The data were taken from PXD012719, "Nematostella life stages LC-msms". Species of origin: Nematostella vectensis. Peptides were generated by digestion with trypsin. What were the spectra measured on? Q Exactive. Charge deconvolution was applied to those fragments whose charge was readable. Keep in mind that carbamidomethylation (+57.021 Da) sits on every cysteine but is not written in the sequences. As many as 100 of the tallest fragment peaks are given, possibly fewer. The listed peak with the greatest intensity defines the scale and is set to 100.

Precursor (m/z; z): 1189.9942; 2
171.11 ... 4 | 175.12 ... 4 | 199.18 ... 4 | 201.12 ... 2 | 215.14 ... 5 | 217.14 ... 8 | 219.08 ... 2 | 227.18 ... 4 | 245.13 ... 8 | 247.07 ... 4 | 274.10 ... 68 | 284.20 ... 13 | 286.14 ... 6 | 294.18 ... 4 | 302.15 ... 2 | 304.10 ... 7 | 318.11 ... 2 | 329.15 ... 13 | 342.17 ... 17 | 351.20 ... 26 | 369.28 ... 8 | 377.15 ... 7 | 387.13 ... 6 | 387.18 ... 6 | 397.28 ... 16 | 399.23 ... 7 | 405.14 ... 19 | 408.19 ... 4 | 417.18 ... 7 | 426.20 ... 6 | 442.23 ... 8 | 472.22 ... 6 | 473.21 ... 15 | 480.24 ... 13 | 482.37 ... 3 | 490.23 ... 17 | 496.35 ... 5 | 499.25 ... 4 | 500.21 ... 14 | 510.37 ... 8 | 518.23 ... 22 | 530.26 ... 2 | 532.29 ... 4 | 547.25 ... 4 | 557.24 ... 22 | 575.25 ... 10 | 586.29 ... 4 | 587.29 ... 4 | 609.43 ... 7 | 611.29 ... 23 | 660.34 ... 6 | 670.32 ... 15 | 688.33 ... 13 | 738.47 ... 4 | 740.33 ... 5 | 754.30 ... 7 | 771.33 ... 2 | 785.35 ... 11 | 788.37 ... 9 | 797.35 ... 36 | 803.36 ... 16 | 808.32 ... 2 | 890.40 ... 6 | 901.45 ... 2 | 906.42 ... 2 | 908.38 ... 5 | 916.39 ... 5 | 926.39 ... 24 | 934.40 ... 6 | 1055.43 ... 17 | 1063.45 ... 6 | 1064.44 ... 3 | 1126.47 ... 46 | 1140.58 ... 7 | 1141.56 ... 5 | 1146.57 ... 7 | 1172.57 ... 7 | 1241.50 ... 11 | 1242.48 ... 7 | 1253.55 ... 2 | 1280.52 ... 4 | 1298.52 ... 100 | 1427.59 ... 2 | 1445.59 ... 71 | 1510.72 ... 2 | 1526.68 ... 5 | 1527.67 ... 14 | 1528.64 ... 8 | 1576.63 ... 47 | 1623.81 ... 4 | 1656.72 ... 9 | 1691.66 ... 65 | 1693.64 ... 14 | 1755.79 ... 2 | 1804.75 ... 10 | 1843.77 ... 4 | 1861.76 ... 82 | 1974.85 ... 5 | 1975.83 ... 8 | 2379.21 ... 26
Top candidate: QQFNAVISNYVYCCCHCR
Match probability: 60%
Next best: none found
Neutral mass: 2377.974 Da
Fragment annotation: 1861.76 y14; 1691.66 y12; 518.23 b4; 670.32 b6-H2O; 688.33 b6; 1975.83 y15; 1843.77 y14-H2O; 175.12 y1